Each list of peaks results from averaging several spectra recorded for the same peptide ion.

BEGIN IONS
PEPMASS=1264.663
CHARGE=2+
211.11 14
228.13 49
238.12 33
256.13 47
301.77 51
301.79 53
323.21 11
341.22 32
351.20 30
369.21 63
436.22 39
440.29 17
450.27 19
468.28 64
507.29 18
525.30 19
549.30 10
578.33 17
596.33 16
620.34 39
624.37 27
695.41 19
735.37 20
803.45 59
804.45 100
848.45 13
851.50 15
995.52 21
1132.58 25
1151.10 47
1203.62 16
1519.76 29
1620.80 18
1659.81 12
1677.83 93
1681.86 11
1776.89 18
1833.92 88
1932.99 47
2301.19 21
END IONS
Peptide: VQPGTIVGVGTGSTAAHFIDALGTMK - 99%
Elemental formula: C111H182N30O35S | Calculated monoisotopic mass: 2527.3105 Da | Intensity explained: 68% | Backbone bonds with an ion: 15 of 25 | Order taken from the database: V1-Q2, P3-I6, G12-A15, G23-K26
Fragment ions:
* 211.11 = b2-17
* 228.13 = b2
* 238.12 = int(PGT-18)
* 256.13 = int(PGT)
* 369.21 = int(PGTI)
* 436.22 = y4
* 468.28 = int(PGTIV)
* 525.30 = int(PGTIVG)
* 549.30 = y5
* 578.33 = b6-18
* 596.33 = b6
* 620.34 = y6
* 695.41 = b7
* 735.37 = y7
* 848.45 = y8
* 851.50 = b9
* 995.52 = y9
* 1132.58 = y10
* 1151.10 = y24^2
* 1203.62 = y11
* 1519.76 = y15
* 1620.80 = y16
* 1659.81 = y17-18
* 1677.83 = y17
* 1776.89 = y18
* 1833.92 = y19
* 1932.99 = y20
* 2301.19 = y24

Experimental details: Organism of origin: Escherichia coli. Fragmentation | HCD.